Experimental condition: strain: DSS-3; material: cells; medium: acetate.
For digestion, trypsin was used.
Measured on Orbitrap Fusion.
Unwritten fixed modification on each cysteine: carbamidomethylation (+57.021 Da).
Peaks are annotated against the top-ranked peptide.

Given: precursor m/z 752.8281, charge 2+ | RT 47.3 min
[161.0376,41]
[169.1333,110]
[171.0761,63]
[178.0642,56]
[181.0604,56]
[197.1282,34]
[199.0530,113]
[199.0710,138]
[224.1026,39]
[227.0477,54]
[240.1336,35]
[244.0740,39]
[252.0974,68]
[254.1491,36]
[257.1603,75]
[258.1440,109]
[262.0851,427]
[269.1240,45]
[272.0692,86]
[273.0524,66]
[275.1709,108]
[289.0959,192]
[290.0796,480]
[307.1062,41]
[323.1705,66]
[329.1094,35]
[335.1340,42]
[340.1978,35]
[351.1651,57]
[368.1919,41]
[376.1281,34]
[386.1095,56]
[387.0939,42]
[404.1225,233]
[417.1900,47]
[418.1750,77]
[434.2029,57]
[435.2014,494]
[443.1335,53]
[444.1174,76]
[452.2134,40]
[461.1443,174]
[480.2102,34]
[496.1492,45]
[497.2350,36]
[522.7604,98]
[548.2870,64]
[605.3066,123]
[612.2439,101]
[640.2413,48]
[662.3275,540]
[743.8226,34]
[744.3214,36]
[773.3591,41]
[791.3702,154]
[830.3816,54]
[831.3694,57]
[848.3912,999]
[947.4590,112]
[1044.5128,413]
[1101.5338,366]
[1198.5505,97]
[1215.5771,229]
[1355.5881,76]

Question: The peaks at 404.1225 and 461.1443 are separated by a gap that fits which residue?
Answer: Gap: 57.0218 | Match: glycine (G) | Residue mass: 57.0215

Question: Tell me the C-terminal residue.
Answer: Lysine (K).

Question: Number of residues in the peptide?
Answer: It contains 14 residues.

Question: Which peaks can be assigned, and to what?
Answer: 275.1709 = y2 +QK, 435.2014 = y3 +C, 548.2870 = y4 +I, 605.3066 = y5 +G, 662.3275 = y6 +G, 791.3702 = y7 +E, 848.3912 = y8 +G, 947.4590 = y9 +V, 1044.5128 = y10 +P, 522.7604 = y10++, 1101.5338 = y11 +G, 1215.5771 = y12 +N, 290.0796 = b2 +CE, 404.1225 = b3 +N, 461.1443 = b4 +G, 257.1603 = y2-H2O, 258.1440 = y2-NH3, 417.1900 = y3-H2O, 418.1750 = y3-NH3, 773.3591 = y7-H2O, 830.3816 = y8-H2O, 831.3694 = y8-NH3, 1198.5505 = y12-NH3, 272.0692 = b2-H2O, 386.1095 = b3-H2O, 387.0939 = b3-NH3, 443.1335 = b4-H2O, 444.1174 = b4-NH3, 640.2413 = b6-NH3, 262.0851 = a2, 376.1281 = a3, 743.8226 = precursor-H2O++, 744.3214 = precursor-NH3++, 169.1333 = internal-PV-CO, 197.1282 = internal-PV, 254.1491 = internal-GPV, 269.1240 = internal-NGP, 289.0959 = internal-CQ, 368.1919 = internal-NGPV, 497.2350 = internal-PVGEGG

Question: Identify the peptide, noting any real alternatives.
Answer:
  CENGPVGEGGICQK 0.99

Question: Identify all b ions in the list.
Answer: b2, b3 and b4.

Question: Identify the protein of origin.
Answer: Signal peptidase I (lepB, Q5LNK4, Ruegeria pomeroyi), residues 168 to 181.